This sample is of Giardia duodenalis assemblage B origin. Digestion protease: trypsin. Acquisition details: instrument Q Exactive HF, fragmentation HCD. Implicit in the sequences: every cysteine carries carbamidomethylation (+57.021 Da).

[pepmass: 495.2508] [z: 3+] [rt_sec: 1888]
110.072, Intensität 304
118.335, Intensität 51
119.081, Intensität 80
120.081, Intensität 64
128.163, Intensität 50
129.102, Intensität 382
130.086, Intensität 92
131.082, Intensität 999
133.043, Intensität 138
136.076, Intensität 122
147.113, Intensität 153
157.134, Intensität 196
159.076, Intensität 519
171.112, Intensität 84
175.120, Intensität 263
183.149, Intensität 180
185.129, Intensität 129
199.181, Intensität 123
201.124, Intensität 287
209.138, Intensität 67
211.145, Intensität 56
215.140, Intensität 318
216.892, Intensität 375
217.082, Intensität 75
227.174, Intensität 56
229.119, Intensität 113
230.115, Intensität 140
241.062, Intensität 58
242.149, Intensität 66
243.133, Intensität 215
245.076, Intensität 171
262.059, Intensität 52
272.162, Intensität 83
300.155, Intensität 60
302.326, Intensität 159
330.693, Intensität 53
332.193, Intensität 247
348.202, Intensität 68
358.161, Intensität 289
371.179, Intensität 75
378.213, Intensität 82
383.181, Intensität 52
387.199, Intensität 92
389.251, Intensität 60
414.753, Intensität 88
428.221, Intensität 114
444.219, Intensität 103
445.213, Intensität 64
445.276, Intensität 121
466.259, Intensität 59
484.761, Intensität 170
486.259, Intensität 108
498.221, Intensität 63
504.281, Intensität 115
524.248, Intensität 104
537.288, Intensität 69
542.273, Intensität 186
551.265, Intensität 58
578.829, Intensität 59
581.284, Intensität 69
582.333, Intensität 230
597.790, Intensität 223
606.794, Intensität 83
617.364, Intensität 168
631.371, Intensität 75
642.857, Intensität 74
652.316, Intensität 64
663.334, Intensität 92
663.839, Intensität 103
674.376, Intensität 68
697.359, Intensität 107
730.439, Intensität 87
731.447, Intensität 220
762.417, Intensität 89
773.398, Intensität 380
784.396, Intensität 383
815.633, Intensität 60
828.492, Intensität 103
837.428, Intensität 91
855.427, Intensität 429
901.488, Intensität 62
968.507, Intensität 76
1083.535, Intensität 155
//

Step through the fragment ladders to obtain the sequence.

For the precursor at m/z 495.2508 in charge state 3+, the neutral mass is 1482.731 Da.

y ions read from the C-terminal end; the starting point is water plus a proton (19.018):
y1 147.113: +128.095 = K
y3 332.193: +185.080 = possibly A + N, or G + Q (order not shown)
y4 445.276: +113.083 = L/I
y5 582.333: +137.057 = H
y6 697.359: +115.026 = D
y7 784.396: +87.037 = S
y8 855.427: +71.031 = A
y9 968.507: +113.080 = L/I
y10 1083.535: +115.028 = D
Last y -> MH+ (whole peptide): 400.20 = a gap that this step does not resolve

The b ladder begins at 1.007 (a proton) and is read from the N-terminus:
b2 159.076: +158.069 = possibly A + S, or G + T (order not shown)
b3 272.162: +113.086 = L/I

b 272.162 plus y 1083.535 differs from the neutral mass plus two protons by 129.05 = E

Together the steps give [158.069 Da]LEDLASDHL[185.080 Da]K, with each open stretch written as its mass. Each L may be isoleucine.

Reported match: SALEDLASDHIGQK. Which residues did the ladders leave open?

SA weighs 158.069, for the gap of 158.069.
GQ weighs 185.080, for the gap of 185.080.
The whole peptide comes to 1482.731 Da, against 1482.731 measured.

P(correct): 99%
Labelled peaks: 110.072 [H immonium], 129.102 [y1-H2O], 130.086 [y1-NH3], 131.082 [a2], 147.113 [y1], 157.134 [AL-CO internal], 159.076 [b2], 171.112 [IG internal], 185.129 [AL internal], 201.124 [DL-CO internal], 215.140 [LE-CO internal], 217.082 [ED-CO internal], 229.119 [DL internal], 243.133 [LE internal], 245.076 [ED internal], 272.162 [b3], 300.155 [DLA internal], 332.193 [y3], 358.161 [LED internal], 428.221 [y8²⁺], 445.276 [y4], 484.761 [y9²⁺], 498.221 [b5-H2O], 542.273 [y10²⁺], 582.333 [y5], 597.790 [y11-H2O²⁺], 606.794 [y11²⁺], 663.334 [y12²⁺], 663.839 [y12²⁺ isotope], 697.359 [y6], 784.396 [y7], 837.428 [y8-H2O], 855.427 [y8], 968.507 [y9], 1083.535 [y10]